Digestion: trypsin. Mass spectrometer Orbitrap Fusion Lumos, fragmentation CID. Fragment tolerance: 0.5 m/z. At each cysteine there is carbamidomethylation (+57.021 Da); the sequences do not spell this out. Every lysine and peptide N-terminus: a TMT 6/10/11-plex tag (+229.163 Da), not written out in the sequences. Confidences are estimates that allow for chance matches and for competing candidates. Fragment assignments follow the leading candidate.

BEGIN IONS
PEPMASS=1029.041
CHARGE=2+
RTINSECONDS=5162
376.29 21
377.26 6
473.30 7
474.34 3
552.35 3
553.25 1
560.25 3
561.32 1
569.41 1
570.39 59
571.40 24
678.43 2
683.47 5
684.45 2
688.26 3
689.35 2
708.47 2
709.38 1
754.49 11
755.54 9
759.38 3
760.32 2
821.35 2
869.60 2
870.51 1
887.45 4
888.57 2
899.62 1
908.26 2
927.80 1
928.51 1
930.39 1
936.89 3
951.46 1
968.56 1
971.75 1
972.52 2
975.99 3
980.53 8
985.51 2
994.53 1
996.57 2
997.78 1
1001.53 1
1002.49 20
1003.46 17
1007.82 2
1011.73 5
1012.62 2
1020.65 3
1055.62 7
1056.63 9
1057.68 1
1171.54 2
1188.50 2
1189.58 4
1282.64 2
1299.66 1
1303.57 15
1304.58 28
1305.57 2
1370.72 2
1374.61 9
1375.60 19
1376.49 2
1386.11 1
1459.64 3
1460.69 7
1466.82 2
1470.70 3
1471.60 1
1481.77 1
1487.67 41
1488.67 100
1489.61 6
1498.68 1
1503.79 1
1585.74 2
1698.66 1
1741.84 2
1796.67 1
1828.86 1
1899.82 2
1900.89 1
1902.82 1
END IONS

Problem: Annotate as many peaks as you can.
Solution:
y1+ +K: 376.29
y2+ +P: 473.30
y3+ +P: 570.39
y4+ +L: 683.47
y5+ +A: 754.49
y7+ +WD: 1055.62
b4+: 560.25
b5+ +Q: 688.26
b6+ +A: 759.38
b7+ +Q: 887.45
b8+ +D: 1002.49
b9+ +W: 1188.50
b10+ +D: 1303.57
b11+ +A: 1374.61
b12+ +L: 1487.67
y3-H2O+: 552.35
b8-NH3+: 985.51
b9-NH3+: 1171.54
b12-NH3+: 1470.70
a12+: 1459.64
y1+ M+1: 377.26
y2+ M+1: 474.34
y3-H2O+ M+1: 553.25
b4+ M+1: 561.32
y3+ M+1: 571.40
y4+ M+1: 684.45
b5+ M+1: 689.35
b6+ M+1: 760.32
b7+ M+1: 888.57
b12-NH3+ M+1: 1471.60

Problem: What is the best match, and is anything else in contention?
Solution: SGGEQAQDWDALPPK
How sure: very strong, 99%

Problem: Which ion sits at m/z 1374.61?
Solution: The ion b11+ accounts for m/z 1374.61: the first 11 residues (SGGEQAQDWDA), charge 1+.

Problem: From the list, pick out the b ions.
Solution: b4, b5, b6, b7, b8, b9, b10, b11 and b12.

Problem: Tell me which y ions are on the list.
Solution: y1, y2, y3, y4, y5 and y7.